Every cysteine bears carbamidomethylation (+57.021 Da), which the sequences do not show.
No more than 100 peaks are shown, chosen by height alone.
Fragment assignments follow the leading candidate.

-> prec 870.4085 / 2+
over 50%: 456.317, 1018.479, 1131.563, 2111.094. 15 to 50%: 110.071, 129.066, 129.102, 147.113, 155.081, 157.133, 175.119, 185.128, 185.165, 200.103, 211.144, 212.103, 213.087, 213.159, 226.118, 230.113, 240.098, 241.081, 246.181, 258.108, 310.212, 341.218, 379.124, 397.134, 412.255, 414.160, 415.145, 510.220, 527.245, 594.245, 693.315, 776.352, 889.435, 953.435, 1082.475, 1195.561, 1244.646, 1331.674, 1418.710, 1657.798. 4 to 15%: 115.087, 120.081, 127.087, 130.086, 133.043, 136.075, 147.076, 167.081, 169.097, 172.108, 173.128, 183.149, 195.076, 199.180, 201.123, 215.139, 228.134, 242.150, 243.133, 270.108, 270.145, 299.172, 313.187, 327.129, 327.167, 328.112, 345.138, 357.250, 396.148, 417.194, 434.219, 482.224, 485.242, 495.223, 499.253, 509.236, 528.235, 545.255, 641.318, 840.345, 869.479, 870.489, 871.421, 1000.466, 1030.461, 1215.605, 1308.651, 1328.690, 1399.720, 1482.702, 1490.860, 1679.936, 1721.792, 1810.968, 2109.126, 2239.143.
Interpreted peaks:
y1	175.119
y3	434.219
y4	594.245
y5	693.315
y6	840.345
y7	953.435
y8	1082.475
y9	1195.561
y10	1308.651
y12	1482.702
b2	258.108
b3	345.138
b5	545.255
y3-NH3	417.194
y6-CH4SO	776.352
y7-CH4SO	889.435
y8-CH4SO	1018.479
y9-CH4SO	1131.563
y10-CH4SO	1244.646
y11-CH4SO	1331.674
y12-CH4SO	1418.710
b2-H2O	240.098
b2-NH3	241.081
b3-H2O	327.129
b3-NH3	328.112
b4-H2O	414.160
b4-NH3	415.145
b5-H2O	527.245
b5-NH3	528.235
b6-NH3	641.318
a2	230.113
imm. C(cam)	133.043
Possible sequences:
1) QESSLIELM[Oxidation]VCCVR, probability 99%
PTMs: oxidation on M9
Elemental formula: C70H122N20O25S3
Calculated mass: 1738.8052 Da
Mass error: -1.6 ppm
Share of listed intensity explained: 44%
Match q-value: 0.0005
Observed mass: 1738.802 Da
Order not fixed by the main ion series: Q1-E2, C12-V13

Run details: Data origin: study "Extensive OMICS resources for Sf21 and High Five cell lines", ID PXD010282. The study covers Spodoptera frugiperda and Trichoplusia ni. Conditions of this sample: strain: Sf21; material: cells; extract: tryptic peptides, high pH reversed-phase prefractionated; method: MaxQuant Andromeda peak list, HCD FTMS. Digestion of the proteins employed trypsin. The peak lists were processed by MaxQuant, which moves fragments of known charge to their 1+ m/z.